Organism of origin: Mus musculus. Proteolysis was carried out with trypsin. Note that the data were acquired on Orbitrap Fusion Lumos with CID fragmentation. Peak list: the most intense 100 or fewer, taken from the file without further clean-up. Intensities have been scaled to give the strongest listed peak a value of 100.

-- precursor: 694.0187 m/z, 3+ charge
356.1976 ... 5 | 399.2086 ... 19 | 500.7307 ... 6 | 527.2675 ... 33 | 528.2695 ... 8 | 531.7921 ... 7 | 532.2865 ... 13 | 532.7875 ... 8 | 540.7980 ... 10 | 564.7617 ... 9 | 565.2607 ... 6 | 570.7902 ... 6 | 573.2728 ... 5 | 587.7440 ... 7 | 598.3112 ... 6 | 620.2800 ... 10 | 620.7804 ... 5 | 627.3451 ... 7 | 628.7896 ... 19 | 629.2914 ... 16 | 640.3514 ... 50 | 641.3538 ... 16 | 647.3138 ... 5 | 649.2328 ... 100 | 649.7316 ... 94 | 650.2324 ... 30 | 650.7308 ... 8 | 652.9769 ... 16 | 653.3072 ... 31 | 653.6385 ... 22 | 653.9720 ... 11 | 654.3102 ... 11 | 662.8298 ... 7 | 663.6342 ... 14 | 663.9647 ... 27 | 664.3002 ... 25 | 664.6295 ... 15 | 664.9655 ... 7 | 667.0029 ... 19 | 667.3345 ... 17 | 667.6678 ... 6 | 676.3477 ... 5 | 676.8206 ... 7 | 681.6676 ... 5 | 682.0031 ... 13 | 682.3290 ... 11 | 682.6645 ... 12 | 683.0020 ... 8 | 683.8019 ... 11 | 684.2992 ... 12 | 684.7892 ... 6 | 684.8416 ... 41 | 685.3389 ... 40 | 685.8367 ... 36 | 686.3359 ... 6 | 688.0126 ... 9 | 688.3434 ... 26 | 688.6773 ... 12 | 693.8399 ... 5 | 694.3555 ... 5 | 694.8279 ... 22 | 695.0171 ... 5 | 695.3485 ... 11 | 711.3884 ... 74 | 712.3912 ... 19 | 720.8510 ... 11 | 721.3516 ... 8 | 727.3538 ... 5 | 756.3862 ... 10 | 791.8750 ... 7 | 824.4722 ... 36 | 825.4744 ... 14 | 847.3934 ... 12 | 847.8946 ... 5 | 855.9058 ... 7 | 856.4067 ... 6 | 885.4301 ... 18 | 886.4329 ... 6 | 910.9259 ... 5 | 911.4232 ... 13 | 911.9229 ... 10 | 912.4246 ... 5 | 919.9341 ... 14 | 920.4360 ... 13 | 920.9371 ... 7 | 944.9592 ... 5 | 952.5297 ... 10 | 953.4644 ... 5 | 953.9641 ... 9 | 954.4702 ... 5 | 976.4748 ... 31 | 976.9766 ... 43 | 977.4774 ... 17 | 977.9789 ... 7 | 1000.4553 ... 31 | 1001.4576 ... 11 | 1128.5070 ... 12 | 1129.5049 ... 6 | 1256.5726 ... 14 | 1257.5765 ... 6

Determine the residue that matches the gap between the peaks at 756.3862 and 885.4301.
The gap equals 129.0439 and corresponds to glutamate (E), which has a residue mass of 129.0426.

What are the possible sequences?
KLQQEEEDQQLALQSHR
Certainty: 99%
Other candidates: none

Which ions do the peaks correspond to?
356.20: y6^2 | 399.21: y3 | 500.73: b8^2 | 527.27: y4 | 528.27: y4 iso1 | 531.79: y9-H2O^2 | 532.29: y9-NH3^2 | 532.79: y9-NH3^2 iso1 | 540.80: y9^2 | 564.76: b9^2 | 565.26: b9^2 iso1 | 598.31: y10^2 | 620.28: b10-NH3^2 | 620.78: b10-NH3^2 iso1 | 627.35: b5 | 628.79: b10^2 | 629.29: b10^2 iso1 | 640.35: y5 | 641.35: y5 iso1 | 662.83: y11^2 | 676.82: b11-NH3^2 | 688.01: prec-H2O^3 | 688.34: prec-NH3^3 | 688.68: prec-NH3^3 iso1 | 711.39: y6 | 712.39: y6 iso1 | 720.85: b12^2 | 721.35: b12^2 iso1 | 727.35: y12^2 | 756.39: b6 | 791.88: y13^2 | 824.47: y7 | 825.47: y7 iso1 | 847.39: y14-NH3^2 | 847.89: y14-NH3^2 iso1 | 855.91: y14^2 | 856.41: y14^2 iso1 | 885.43: b7 | 886.43: b7 iso1 | 910.93: y15-H2O^2 | 911.42: y15-NH3^2 | 911.92: y15-NH3^2 iso1 | 912.42: y15-NH3^2 iso2 | 919.93: y15^2 | 920.44: y15^2 iso1 | 920.94: y15^2 iso2 | 944.96: b16-NH3^2 | 952.53: y8 | 953.46: b16^2 | 953.96: b16^2 iso1 | 954.47: b16^2 iso2 | 976.47: y16^2 | 976.98: y16^2 iso1 | 977.48: y16^2 iso2 | 977.98: y16^2 iso3 | 1000.46: b8 | 1001.46: b8 iso1 | 1128.51: b9 | 1129.50: b9 iso1 | 1256.57: b10 | 1257.58: b10 iso1